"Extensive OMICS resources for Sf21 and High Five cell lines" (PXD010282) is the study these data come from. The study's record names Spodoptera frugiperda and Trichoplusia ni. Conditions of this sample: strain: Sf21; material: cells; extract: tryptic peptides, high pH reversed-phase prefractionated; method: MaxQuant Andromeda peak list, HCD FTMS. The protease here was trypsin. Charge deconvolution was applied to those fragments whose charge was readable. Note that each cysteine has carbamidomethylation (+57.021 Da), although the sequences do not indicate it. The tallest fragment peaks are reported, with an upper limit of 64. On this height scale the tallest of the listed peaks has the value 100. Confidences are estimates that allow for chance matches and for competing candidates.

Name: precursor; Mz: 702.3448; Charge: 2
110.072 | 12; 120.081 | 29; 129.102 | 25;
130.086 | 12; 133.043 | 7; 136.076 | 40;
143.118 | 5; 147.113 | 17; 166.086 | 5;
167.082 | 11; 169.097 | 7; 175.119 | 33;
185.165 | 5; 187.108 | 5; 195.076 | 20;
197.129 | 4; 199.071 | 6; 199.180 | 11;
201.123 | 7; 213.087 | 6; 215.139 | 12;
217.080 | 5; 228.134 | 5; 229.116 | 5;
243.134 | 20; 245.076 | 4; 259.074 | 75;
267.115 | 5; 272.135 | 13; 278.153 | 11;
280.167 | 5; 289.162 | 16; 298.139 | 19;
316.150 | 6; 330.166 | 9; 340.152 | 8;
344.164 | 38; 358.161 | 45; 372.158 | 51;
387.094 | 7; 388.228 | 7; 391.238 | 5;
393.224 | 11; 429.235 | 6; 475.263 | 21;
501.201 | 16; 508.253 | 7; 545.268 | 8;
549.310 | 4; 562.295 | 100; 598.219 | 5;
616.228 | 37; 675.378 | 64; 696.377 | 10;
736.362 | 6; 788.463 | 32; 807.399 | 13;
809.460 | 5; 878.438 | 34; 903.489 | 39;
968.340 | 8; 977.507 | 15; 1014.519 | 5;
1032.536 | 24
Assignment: (-17.03)-QM(+15.99)IEDLISSVNR (99%)
Elemental formula: C58H98N16O22S; Share of listed intensity explained: 66%; Cleavages seen: 10 of 11; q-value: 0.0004; Order taken from the database: Q1-M2
Ions assigned: y5 = 562.30; b2 = 259.07; y6 = 675.38; b3 = 372.16; IED internal = 358.16; y8 = 903.49; a3 = 344.16; b5 = 616.23; y1 = 175.12; y7 = 788.46; y9 = 1032.54; y4 = 475.26; b2-CH4SO = 195.08; IE internal = 243.13; b4 = 501.20; y2 = 289.16; y2-NH3 = 272.14; IE-CO internal = 215.14; y5-NH3 = 545.27; IED-H2O internal = 340.15; y9-NH3++ = 508.25; SV-H2O internal = 169.10; y3 = 388.23; IS internal = 201.12; DLIS internal = 429.24; ED-CO internal = 217.08; b5-H2O = 598.22; SV internal = 187.11; y9-H2O = 1014.52; ED internal = 245.08